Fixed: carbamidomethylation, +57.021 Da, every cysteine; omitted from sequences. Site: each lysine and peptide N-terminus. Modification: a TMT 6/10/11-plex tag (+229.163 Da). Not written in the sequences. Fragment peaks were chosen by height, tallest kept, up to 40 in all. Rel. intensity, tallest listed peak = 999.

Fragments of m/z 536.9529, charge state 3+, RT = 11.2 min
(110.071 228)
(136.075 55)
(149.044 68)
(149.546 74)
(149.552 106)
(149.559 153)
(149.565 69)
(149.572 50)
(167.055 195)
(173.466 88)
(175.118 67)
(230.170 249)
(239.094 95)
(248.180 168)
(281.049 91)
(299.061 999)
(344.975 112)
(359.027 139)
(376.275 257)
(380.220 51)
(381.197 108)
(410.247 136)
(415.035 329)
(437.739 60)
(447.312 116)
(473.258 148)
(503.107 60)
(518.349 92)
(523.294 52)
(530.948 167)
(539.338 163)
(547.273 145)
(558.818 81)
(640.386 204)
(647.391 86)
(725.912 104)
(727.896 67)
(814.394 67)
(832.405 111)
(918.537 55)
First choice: GMEPTSHTYK
Estimated probability: 99%
Formula: C65[13C]8H115N15[15N]2O21S; Calculated monoisotopic mass: 1607.8383 Da; Precursor mass error: -0.9 ppm; Matched intensity: 30%; Backbone bonds with an ion: 5 of 9; Protein match: Tetratricopeptide repeat domain-containing protein (CTHT_0031070, G0S484); Position in protein: 1002-1011; Taxon: Chaetomium thermophilum; Residues whose order the peaks leave open: G1-E3, P4-S6
Identified fragments: 110.071: immonium H; 136.075: immonium Y; 230.170: intact tag; 376.275: y1; 380.220: y4-18^2; 530.948: parent-18^3; 539.338: y2; 547.273: b3; 640.386: y3; 814.394: b6-18; 832.405: b6

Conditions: The sample was obtained from Thermochaetoides thermophila. Sample details: strain: CGMCC 3.17990; material: mycelium; medium: CCM medium; time: 3 days growth; temperature: 30, 50 and 55 °C mixed in one TMT set; fraction: 2. Proteolysis: trypsin. Peptides were fragmented with HCD and the spectra were recorded on Q Exactive Plus.